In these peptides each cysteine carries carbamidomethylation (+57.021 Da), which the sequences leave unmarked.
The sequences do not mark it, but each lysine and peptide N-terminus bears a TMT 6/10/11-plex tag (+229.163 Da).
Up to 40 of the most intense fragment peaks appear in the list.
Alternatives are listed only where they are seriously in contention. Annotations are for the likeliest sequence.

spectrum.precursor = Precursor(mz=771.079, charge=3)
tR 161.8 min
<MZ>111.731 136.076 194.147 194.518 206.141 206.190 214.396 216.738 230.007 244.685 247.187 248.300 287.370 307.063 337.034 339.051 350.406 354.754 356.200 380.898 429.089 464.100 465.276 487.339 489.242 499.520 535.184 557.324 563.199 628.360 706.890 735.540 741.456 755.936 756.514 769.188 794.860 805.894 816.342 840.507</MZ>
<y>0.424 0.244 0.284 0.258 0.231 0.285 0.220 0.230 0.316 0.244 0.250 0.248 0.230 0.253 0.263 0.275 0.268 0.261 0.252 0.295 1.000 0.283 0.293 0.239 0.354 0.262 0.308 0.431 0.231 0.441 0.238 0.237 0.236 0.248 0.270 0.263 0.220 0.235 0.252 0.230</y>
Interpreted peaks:
b4 557.324
b5 +A 628.360
b6 +I 741.456
b7 +V 840.507
imm(Y) 136.076
Best candidate: GAQAAIVVYDITNEESFVR
Estimated confidence: possible
Close rivals: none close
Measured neutral mass: 2310.215 Da

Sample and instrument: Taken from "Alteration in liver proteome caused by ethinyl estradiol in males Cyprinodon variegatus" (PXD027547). The sample analysed here came from Cyprinodon variegatus. The sample: run type: fraction series; material: liver; sex: male; TMT mix: 5 ethinyl estradiol 100 ng/L pools and 5 solvent control (DMSO) pools; time: 7 days exposure. The proteins were cleaved with trypsin. The peptides were measured on LTQ Orbitrap Elite.